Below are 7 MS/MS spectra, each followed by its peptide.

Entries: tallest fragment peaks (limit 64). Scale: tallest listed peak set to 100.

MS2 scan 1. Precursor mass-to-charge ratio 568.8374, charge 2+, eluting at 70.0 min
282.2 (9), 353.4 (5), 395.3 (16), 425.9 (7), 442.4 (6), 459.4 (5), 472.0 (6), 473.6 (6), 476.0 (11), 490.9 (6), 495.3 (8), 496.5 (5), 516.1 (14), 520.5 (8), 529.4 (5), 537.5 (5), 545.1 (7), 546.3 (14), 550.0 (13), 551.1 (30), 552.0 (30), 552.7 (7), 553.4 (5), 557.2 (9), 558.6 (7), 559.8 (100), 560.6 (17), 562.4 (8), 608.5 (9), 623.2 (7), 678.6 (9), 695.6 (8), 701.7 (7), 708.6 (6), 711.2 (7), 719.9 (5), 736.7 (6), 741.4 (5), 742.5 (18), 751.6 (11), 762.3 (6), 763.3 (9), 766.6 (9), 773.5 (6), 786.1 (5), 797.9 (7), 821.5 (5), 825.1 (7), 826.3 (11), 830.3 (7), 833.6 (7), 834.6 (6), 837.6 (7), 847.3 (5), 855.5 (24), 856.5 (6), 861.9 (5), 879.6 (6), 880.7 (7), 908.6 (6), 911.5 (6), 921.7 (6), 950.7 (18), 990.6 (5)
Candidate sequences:
#1 GVTIASGGVLPR(+10.01)	high, 99%
Calculated monoisotopic mass: 1135.6589 Da | Error: +1.2 ppm
Fragment annotation:
* 282.2 = y2
* 353.4 = b4-H2O
* 395.3 = y3
* 442.4 = b5
* 529.4 = b6
* 559.8 = precursor-H2O++
* 608.5 = y6
* 695.6 = y7
* 742.5 = b9
* 766.6 = y8
* 837.6 = b10-H2O
* 855.5 = b10
* 856.5 = b10 iso1
* 879.6 = y9

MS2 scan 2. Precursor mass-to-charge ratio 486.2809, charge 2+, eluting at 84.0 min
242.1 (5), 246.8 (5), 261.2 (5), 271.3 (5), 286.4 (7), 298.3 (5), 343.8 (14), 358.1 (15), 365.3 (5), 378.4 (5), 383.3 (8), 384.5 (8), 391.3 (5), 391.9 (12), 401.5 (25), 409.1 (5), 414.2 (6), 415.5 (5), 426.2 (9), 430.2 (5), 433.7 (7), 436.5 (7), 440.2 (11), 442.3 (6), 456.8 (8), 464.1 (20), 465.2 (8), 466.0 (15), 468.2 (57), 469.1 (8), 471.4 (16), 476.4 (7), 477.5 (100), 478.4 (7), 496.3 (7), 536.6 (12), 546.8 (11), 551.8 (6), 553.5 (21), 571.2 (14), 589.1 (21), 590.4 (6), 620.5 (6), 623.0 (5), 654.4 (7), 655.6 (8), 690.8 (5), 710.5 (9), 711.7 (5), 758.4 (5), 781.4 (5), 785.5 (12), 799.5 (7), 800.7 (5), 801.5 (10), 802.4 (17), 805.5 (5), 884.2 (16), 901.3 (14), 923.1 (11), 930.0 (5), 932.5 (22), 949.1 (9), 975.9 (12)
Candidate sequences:
#1 GLFTGLTPR(+10.01)	high, 99%
Calculated monoisotopic mass: 970.5475 Da | Error: -0.3 ppm | Protein: Mitochondrial carrier homolog 2 (Mtch2, Q791V5)
Fragment annotation:
* 365.3 = y3-H2O
* 383.3 = y3
* 391.3 = a4
* 401.5 = y7++
* 476.4 = b5
* 477.5 = precursor-H2O++
* 496.3 = y4
* 553.5 = y5
* 654.4 = y6
* 801.5 = y7

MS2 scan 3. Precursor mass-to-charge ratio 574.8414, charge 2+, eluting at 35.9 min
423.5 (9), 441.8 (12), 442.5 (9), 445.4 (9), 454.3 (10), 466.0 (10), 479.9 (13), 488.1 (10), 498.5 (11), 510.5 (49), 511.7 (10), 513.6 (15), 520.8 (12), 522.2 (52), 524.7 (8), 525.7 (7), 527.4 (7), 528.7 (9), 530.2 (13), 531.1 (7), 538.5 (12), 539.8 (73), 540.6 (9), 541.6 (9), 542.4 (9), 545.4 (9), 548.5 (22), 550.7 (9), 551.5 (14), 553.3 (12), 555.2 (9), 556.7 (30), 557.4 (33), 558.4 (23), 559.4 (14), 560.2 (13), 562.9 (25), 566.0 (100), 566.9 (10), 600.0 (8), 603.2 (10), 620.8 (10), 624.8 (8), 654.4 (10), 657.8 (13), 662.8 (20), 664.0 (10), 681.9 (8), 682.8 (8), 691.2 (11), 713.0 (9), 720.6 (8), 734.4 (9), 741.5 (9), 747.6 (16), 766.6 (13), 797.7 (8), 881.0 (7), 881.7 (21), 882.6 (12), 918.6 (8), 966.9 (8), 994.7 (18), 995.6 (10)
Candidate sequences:
#1 ER(+10.01)SGVSLAALK(+8.01)	fairly high, 90%
Calculated monoisotopic mass: 1147.6680 Da | Error: +0.2 ppm
Fragment annotation:
* 510.5 = y10++
* 566.0 = precursor-H2O++
* 766.6 = y8
* 881.7 = b9
* 882.6 = b9 iso1
* 966.9 = a10
* 994.7 = b10
* 995.6 = b10 iso1

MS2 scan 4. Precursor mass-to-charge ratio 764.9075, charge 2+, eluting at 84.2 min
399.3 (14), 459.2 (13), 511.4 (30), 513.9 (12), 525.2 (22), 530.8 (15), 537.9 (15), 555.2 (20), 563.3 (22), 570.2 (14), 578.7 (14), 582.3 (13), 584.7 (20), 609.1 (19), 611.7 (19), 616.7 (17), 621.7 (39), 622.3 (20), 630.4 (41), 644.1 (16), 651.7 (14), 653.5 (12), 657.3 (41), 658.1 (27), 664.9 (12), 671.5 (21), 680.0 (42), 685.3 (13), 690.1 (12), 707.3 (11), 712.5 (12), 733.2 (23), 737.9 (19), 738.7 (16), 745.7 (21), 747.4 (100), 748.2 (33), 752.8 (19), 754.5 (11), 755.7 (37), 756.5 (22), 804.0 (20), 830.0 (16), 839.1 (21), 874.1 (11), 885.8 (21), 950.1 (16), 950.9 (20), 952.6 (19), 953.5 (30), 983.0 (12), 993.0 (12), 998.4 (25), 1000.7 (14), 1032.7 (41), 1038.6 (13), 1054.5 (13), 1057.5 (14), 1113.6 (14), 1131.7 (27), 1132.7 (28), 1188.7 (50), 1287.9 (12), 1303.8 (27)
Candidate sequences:
#1 AVVQVFEGTSGIDAK(+8.01)	high, 99%
Calculated monoisotopic mass: 1527.8024 Da | Error: -1.3 ppm | Protein: V-type proton ATPase subunit B, brain isoform (Atp6v1b2, P62814)
Fragment annotation:
* 511.4 = y5
* 630.4 = y12++
* 680.0 = y13++
* 755.7 = precursor-H2O++
* 1000.7 = b10-H2O
* 1032.7 = y10
* 1131.7 = y11
* 1188.7 = b12
* 1303.8 = b13

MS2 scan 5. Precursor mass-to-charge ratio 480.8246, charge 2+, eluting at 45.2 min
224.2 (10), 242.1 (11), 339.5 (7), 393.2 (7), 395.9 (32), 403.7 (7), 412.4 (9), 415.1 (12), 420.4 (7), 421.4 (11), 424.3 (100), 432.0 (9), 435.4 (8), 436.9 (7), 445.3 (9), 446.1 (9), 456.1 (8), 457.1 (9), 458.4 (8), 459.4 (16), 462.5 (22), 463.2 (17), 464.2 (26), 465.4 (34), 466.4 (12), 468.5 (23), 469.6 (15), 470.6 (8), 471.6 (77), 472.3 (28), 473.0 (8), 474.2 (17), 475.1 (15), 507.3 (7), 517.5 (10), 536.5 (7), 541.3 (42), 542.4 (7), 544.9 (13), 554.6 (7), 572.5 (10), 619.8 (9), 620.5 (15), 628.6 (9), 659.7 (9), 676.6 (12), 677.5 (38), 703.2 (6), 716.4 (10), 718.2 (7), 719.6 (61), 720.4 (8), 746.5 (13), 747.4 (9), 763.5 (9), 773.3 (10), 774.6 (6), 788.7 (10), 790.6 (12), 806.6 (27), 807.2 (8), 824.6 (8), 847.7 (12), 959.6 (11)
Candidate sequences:
#1 LGLK(+8.01)SLVSK(+8.01)	high, 99%
Calculated monoisotopic mass: 959.6350 Da | Error: -0.4 ppm
Fragment annotation:
* 224.2 = y2-H2O
* 242.1 = y2
* 339.5 = y6++
* 395.9 = y7++
* 420.4 = b4
* 424.3 = y8++
* 471.6 = precursor-H2O++
* 507.3 = b5
* 541.3 = y5
* 542.4 = y5 iso1
* 620.5 = b6
* 677.5 = y6
* 719.6 = b7
* 720.4 = b7 iso1
* 790.6 = y7
* 806.6 = b8
* 847.7 = y8

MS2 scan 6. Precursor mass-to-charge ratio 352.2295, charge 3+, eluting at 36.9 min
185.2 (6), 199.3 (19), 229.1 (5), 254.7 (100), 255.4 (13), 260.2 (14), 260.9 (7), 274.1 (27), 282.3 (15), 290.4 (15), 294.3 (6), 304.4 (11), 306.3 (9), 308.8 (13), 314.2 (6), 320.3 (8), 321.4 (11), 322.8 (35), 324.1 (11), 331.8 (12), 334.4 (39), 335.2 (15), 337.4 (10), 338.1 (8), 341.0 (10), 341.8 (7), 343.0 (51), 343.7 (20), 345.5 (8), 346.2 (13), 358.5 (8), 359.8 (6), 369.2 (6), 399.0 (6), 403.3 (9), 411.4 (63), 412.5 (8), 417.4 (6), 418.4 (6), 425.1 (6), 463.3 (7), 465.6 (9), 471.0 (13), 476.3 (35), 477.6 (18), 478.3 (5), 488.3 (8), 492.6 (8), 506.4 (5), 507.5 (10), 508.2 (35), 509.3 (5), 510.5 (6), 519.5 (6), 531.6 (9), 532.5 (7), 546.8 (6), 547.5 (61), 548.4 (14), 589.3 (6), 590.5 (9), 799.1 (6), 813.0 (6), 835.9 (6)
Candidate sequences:
#1 IK(+8.01)IIAPPER(+10.01)	high, 99%
Calculated monoisotopic mass: 1053.6665 Da | Error: +0.1 ppm
Fragment annotation:
* 185.2 = y1
* 254.7 = y4++
* 274.1 = b5++
* 290.4 = y5++
* 314.2 = y2
* 322.8 = b6++
* 403.3 = y7++
* 411.4 = y3
* 412.5 = y3 iso1
* 476.3 = b4
* 508.2 = y4
* 509.3 = y4 iso1
* 547.5 = b5
* 548.4 = b5 iso1

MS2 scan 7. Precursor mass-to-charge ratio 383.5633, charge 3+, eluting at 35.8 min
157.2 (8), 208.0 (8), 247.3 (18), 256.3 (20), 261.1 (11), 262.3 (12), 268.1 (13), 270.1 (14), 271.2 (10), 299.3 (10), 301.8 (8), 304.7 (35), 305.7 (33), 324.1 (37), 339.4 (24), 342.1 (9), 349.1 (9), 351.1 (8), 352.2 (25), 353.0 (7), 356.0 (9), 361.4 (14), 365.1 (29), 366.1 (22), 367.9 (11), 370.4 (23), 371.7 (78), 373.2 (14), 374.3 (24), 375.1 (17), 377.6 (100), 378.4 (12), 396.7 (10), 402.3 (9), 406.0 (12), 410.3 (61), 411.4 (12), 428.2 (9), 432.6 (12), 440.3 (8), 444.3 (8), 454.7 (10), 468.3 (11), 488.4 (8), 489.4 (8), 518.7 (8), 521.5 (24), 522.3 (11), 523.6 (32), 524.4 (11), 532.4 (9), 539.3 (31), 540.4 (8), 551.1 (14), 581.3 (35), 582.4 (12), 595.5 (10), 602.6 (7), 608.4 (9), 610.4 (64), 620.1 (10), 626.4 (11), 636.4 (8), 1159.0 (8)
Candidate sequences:
#1 ER(+10.01)SGVSLAALK(+8.01)	high, 99%
Calculated monoisotopic mass: 1147.6680 Da | Error: +0.1 ppm
Fragment annotation:
* 262.3 = y5++
* 268.1 = y2 or a2
* 270.1 = b5++
* 304.7 = b6-H2O++
* 339.4 = y3
* 361.4 = b7-H2O++
* 365.1 = b3-H2O
* 370.4 = b7++
* 377.6 = precursor-H2O+++
* 406.0 = b8++
* 410.3 = y4
* 411.4 = y4 iso1
* 440.3 = b4
* 523.6 = y5
* 524.4 = y5 iso1
* 539.3 = b5
* 540.4 = b5 iso1
* 610.4 = y6
* 626.4 = b6

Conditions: The sample is from Mus musculus. Conditions of this sample: strain: MIN6; material: cell lysate; treatment: RNA pull-down; bait: Pax6os1 (heavy) mixed with Slc16a1 3' UTR control (light). Digest: trypsin. Instrument: Orbitrap Fusion; fragmentation: CID. The fragment scans are low resolution (about ±0.5 m/z).